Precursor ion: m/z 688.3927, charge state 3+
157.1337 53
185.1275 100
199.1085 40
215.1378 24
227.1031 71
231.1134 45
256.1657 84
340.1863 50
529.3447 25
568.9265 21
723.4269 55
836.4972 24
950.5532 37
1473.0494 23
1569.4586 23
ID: IAALPELYELNIGHAIIGR
Confidence: very likely
Mods: none | Formula: C95H155N25O26 | Calculated mass: 2062.1575 Da | Mass error: -0.6 ppm | Bonds covered: 5 of 18 | Source protein: Pyridoxine 5'-phosphate synthase (pdxJ, B4F044) | Protein's organism: Proteus mirabilis | Measured neutral mass: 2062.156 Da | Residues whose order the peaks leave open: I1-A2, L4-L10, N11-I12, G13-H14, A15-R19
Fragment annotation:
| m/z | ion |
|---|---|
| 157.13 | a2 |
| 185.13 | b2 |
| 199.11 | int. PE-CO |
| 227.10 | int. PE |
| 256.17 | b3 |
| 340.19 | int. LPE |
| 529.34 | y5 |
| 723.43 | y7 |
| 950.55 | y9 |

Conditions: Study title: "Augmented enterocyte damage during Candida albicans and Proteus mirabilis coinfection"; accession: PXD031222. The study's record names Candida albicans and Proteus mirabilis HI4320. Sample details: strain: HI4320; medium: KBM cell culture medium; treatment: none (unconditioned medium); time: 5 h. The protease used was trypsin. Spectra were acquired on Q Exactive HF.